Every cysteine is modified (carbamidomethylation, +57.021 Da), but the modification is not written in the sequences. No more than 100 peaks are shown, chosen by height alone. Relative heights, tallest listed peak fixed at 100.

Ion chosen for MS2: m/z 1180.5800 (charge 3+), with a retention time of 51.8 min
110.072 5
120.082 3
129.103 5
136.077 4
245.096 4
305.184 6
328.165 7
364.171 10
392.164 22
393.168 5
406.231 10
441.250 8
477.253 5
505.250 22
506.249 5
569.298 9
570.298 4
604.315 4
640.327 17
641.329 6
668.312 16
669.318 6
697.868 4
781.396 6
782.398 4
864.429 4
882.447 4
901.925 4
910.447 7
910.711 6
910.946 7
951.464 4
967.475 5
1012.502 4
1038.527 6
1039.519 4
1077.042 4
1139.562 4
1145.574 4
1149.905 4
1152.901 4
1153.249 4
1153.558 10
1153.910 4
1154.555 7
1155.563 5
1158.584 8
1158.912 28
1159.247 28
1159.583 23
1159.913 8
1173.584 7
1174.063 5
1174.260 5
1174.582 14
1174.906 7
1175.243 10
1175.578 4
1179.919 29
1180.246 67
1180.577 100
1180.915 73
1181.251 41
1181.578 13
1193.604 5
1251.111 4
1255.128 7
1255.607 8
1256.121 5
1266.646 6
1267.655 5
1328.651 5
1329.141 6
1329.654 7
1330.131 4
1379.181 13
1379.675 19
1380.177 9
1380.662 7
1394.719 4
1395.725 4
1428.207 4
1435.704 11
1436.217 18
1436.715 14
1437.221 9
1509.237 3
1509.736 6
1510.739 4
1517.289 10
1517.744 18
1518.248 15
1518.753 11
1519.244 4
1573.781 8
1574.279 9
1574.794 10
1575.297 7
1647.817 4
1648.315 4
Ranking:
- [Acetyl]-M[Oxidation]GFLYLTFYGHTWQVQDKIDANNVAYTTGK (prob. 0.90)
Molecular formula: C163H235N39O48S; Calculated mass: 3538.6867 Da; Error: +8.9 ppm; Protein: Gamma-butyrobetaine dioxygenase (BBOX1, O75936)
Fragment assignments: 305.184 y(3), 406.231 y(4), 569.298 y(5), 640.327 y(6), 967.475 y(9), 1038.527 y(10), 1153.558 y(11), 1266.646 y(12), 1394.719 y(13), 697.868 y(13)^2, 1173.584 y(21)^2, 1255.128 y(22)^2, 1328.651 y(23)^2, 1379.181 y(24)^2, 1435.704 y(25)^2, 1573.781 y(27)^2, 129.103 y(1)-18, 1159.247 precursor-64^3, 1174.582 precursor-18^3, 1180.577 precursor^3, 328.165 internal-NNV, 110.072 immonium H, 120.082 immonium F, 136.077 immonium Y, 570.298 y(5) iso1, 641.329 y(6) iso1, 1154.555 y(11) iso1, 1155.563 y(11) iso2, 1159.583 precursor-64^3 iso1, 1159.913 precursor-64^3 iso2, 1180.915 precursor^3 iso1, 1181.251 precursor^3 iso2, 1181.578 precursor^3 iso3, 1267.655 y(12) iso1, 1379.675 y(24)^2 iso1, 1380.177 y(24)^2 iso2, 1395.725 y(13) iso1, 1436.217 y(25)^2 iso1, 1436.715 y(25)^2 iso2, 1437.221 y(25)^2 iso3, 1574.279 y(27)^2 iso1, 1574.794 y(27)^2 iso2, 1575.297 y(27)^2 iso3

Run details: Biological source: Homo sapiens. The proteins underwent trypsin digestion. Fragmentation type: HCD.